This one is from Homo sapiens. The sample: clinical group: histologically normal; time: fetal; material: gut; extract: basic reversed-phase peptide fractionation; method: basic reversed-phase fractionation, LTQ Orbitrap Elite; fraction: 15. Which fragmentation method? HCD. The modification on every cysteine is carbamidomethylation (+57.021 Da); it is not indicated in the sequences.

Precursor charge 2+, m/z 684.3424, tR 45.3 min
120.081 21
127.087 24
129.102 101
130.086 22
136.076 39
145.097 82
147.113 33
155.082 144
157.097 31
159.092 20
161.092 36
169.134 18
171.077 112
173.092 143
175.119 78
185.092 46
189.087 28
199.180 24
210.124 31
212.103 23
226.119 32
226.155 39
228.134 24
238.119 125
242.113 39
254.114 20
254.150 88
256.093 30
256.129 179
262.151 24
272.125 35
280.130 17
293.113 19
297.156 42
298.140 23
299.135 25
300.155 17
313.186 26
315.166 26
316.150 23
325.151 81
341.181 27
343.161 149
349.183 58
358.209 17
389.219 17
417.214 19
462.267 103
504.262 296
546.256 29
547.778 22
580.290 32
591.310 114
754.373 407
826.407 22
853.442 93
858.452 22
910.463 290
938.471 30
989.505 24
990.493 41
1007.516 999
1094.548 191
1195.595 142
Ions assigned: int. GV-CO (129.102), imm. Y (136.076), a2 (145.097), b2-H2O (155.082), int. GV (157.097), int. TS-CO (161.092), int. TS-H2O (171.077), b2 (173.092), y1 (175.119), int. SP (185.092), int. TS (189.087), int. SPG (242.113), int. PGV (254.150), b3-H2O (256.129), y2 (262.151), int. YE (293.113), int. SPGV (341.181), b4-H2O (343.161), y3 (349.183), int. PGVY (417.214), y4 (462.267), y9++ (504.262), int. PGVYE (546.256), y10++ (547.778), y5 (591.310), y6 (754.373), y7 (853.442), y8 (910.463), y9-H2O (989.505), y9-NH3 (990.493), y9 (1007.516), y10 (1094.548), y11 (1195.595)
Match: ATTSPGVYELSSR
Conf.: high
Molecular formula: C58H94N16O22 | Monoisotopic mass: 1366.6729 Da | Precursor error: -1.9 ppm | Bond coverage: 11 of 12 | Protein match: IgGFc-binding protein (FCGBP, Q9Y6R7) | Protein positions: 5252-5264 | Measured neutral mass: 1366.670 Da